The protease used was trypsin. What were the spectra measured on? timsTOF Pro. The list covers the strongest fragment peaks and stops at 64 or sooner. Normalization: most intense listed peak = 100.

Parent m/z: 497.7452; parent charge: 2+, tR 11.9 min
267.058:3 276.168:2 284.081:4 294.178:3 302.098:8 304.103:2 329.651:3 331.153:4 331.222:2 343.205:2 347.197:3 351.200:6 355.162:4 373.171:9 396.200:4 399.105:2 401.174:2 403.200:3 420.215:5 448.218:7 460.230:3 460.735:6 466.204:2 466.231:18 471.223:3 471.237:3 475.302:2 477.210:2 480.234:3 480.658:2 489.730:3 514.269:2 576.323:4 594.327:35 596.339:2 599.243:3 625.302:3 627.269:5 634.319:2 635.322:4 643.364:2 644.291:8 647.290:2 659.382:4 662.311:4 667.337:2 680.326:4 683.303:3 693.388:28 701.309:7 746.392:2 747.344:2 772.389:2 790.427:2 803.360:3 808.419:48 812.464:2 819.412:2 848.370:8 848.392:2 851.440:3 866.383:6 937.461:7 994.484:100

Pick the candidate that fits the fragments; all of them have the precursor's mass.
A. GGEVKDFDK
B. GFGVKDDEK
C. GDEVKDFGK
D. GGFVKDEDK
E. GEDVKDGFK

Answer: E
b and y ions matched in the spectrum: 2 for A, 2 for B, 10 for C, 2 for D and 13 for E.

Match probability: 0.99
Peak labels:
276.168: y2-H2O+
294.178: y2+
302.098: b3+
347.197: y6++
351.200: y3+
373.171: a4+
396.200: y7-NH3++
401.174: b4+
448.218: y4-H2O+
460.230: y8-H2O++
466.231: y4+
576.323: y5-H2O+
594.327: y5+
627.269: b6-NH3+
644.291: b6+
683.303: b7-H2O+
693.388: y6+
701.309: b7+
808.419: y7+
848.370: b8+
937.461: y8+
994.484: p+